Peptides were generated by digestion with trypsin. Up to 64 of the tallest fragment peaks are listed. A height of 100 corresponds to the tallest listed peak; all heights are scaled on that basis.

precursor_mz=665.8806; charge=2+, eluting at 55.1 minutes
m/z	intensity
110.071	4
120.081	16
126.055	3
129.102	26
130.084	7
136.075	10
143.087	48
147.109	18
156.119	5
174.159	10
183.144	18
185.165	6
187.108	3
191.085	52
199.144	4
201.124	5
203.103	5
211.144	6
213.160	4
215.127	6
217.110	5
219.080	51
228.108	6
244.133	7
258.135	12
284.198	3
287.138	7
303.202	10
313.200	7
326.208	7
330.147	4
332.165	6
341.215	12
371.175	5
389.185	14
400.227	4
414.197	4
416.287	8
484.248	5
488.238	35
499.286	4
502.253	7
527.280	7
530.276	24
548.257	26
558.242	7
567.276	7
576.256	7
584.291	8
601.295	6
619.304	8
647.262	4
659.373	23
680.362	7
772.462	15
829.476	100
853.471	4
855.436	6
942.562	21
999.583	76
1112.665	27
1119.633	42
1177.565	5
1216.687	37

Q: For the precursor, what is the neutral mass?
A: The value is 1329.747 Da, the product of (m/z − 1.00728) and 2.

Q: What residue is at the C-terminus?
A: It is lysine (K).

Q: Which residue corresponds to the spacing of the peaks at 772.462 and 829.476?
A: Subtraction gives 57.014, which matches the residue mass of glycine (G) (57.021).

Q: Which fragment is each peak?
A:
303.20,y3 +GVK
416.29,y4 +I
659.37,y6 +EN
772.46,y7 +L
829.48,y8 +G
942.56,y9 +L
999.58,y10 +G
1112.67,y11 +L
219.08,b2 +SM
332.17,b3 +L
389.19,b4 +G
129.10,y1-H2O
130.08,y1-NH3
371.18,b4-H2O
191.09,a2
284.20,int. LGL
414.20,int. GLEN

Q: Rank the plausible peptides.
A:
- SMLGLGLENIGVK: probable